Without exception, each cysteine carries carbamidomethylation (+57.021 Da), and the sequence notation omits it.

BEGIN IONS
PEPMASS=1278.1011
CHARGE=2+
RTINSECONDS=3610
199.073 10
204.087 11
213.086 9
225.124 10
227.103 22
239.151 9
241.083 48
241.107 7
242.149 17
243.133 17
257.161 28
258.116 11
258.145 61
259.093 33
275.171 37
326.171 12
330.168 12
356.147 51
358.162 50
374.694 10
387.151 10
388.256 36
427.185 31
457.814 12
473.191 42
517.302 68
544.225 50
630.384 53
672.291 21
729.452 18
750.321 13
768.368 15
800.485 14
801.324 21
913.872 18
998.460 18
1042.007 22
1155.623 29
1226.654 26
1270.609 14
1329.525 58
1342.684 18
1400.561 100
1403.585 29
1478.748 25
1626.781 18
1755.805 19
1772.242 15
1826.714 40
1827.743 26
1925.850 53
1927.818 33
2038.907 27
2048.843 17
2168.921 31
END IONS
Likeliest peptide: [Acetyl]-SEVDAQEEFHDAPEEAVIEIQK
Probability: 0.99
Modifications: acetylation on the N-terminus; Chemical formula: C110H167N27O43; Calculated monoisotopic mass: 2554.1711 Da; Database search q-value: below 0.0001; Observed mass: 2554.188 Da
Peaks accounted for: 225.124 int(IE-18); 227.103 int(PE); 241.083 b2-18; 242.149 int(IQ); 243.133 int(IE); 257.161 y2-18; 258.145 y2-17; 259.093 b2; 275.171 y2; 330.168 a3; 356.147 int(PEE); 358.162 b3; 387.151 int(QEE); 388.256 y3; 427.185 int(APEE); 473.191 b4; 517.302 y4; 544.225 b5; 630.384 y5; 672.291 b6; 729.452 y6; 800.485 y7; 801.324 b7; 913.872 b16^2; 1042.007 y18^2; 1155.623 y10; 1226.654 y11; 1329.525 b11; 1400.561 b12; 1478.748 y13; 1826.714 b16; 2038.907 b18

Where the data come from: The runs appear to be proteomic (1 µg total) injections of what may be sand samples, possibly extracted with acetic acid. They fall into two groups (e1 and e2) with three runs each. Peptides were generated by digestion with trypsin. MS2 fragmentation method: HCD.